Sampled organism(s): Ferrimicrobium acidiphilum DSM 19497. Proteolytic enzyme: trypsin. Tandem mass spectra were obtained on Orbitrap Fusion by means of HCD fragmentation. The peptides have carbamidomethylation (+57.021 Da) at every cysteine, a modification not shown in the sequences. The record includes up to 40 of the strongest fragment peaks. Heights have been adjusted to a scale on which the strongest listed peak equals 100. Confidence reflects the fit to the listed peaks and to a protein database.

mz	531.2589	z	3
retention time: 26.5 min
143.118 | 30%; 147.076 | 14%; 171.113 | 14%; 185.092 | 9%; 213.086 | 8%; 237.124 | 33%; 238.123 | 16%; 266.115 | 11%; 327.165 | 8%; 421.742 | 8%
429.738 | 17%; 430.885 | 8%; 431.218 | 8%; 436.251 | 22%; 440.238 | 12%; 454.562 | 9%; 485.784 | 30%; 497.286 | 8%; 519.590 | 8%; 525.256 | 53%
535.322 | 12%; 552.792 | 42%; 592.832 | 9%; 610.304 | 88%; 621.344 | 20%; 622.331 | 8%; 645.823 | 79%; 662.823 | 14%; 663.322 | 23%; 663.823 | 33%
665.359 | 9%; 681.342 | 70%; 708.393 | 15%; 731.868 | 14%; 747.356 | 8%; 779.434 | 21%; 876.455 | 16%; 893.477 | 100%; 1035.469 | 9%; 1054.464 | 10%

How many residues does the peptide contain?
13 residues.

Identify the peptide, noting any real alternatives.
1) ETAADFDRFVHQR (confidence 99%)

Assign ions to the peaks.
b2-H2O	213.086
y6^2	421.742
y10^3	430.885
y10^3+i	431.218
y3	440.238
y11^3	454.562
parent-H2O^3	525.256
y8^2	552.792
y9^2	610.304
y10^2	645.823
y11^2	681.342
y12^2	731.868